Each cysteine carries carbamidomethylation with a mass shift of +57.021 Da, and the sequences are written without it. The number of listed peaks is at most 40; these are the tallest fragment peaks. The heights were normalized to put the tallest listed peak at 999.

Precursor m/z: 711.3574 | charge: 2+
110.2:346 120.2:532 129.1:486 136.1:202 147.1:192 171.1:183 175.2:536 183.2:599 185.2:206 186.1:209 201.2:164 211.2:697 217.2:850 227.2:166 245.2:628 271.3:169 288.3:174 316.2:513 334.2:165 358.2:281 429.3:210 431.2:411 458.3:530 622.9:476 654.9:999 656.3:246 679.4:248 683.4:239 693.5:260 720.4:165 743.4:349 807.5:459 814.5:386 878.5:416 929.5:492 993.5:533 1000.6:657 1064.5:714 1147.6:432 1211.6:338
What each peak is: [(175.2, "y1 +R"), (288.3, "y2 +I"), (458.3, "y4 +AV"), (720.4, "y6 +M(ox)D"), (807.5, "y7 +S"), (878.5, "y8 +A"), (993.5, "y9 +D"), (1064.5, "y10 +A"), (1211.6, "y11 +F"), (654.9, "y12^2 +P"), (211.2, "b2 +LP"), (358.2, "b3 +F"), (429.3, "b4 +A"), (271.3, "y2-NH3"), (183.2, "a2"), (120.2, "immonium F")]
Best match: LPFADASM(ox)DAVIR
Confidence: very strong
Modifications: oxidation on M8
Formula: C62H100N16O20S
Precursor mass error: -1.3 ppm
Explained intensity: 46%
Bond coverage: 10 of 12
Precursor neutral mass: 1420.700 Da
Residues whose order the peaks leave open: M8-D9, A10-V11

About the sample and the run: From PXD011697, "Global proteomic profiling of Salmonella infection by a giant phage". Conditions of this sample: organism: Salmonella enterica serovar Typhimurium; material: cells; medium: M9CA medium with glucose. Peptides were produced with trypsin as the protease. The data come from Orbitrap Fusion Lumos. MS2 resolution: low (0.5 m/z tolerance).